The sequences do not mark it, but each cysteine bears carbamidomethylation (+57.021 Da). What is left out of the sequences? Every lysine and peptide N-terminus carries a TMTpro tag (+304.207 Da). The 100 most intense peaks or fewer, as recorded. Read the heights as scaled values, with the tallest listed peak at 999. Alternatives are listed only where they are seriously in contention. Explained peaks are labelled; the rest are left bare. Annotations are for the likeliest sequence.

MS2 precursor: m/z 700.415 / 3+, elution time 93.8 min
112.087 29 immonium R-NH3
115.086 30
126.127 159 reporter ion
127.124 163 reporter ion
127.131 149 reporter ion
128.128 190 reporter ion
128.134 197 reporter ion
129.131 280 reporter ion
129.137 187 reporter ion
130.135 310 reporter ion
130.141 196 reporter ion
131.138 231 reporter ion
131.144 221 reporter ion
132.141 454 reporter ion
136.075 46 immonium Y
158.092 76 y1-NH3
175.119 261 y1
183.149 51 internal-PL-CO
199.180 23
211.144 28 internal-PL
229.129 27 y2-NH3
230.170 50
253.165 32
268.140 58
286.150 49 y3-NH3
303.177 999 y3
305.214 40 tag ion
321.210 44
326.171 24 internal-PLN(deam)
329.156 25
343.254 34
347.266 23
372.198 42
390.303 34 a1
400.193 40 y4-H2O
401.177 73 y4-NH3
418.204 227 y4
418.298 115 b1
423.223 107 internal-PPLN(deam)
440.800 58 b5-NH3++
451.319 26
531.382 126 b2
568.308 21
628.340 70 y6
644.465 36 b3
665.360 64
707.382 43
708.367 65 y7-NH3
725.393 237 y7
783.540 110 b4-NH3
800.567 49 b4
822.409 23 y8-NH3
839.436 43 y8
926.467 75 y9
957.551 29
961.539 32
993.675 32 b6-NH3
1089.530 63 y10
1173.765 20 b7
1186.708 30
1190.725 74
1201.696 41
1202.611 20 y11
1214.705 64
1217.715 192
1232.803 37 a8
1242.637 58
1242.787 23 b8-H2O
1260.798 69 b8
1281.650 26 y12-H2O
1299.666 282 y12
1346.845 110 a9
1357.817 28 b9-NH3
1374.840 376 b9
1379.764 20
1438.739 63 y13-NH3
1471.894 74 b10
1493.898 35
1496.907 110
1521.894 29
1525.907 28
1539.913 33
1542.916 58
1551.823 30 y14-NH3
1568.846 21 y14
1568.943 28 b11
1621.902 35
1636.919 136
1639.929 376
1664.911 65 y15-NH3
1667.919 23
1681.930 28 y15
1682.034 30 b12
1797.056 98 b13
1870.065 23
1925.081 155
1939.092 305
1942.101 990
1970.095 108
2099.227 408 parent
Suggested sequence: ILIRPLYSNPPLN(deam)GAR - confident
Modifications: deamidation on N13
Molecular formula: C90[13C]7H160N24[15N]2O25
Bonds covered: 14 of 15
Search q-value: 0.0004
Observed mass: 2098.223 Da

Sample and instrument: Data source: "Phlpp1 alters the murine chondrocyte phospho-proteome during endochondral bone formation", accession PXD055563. This one is from Mus musculus. Conditions of this sample: material: chondrocytes; extract: total protein (unenriched); fraction: 09. Peptides were produced with trypsin as the protease. The mass spectrometer used for acquisition was Orbitrap Fusion Lumos.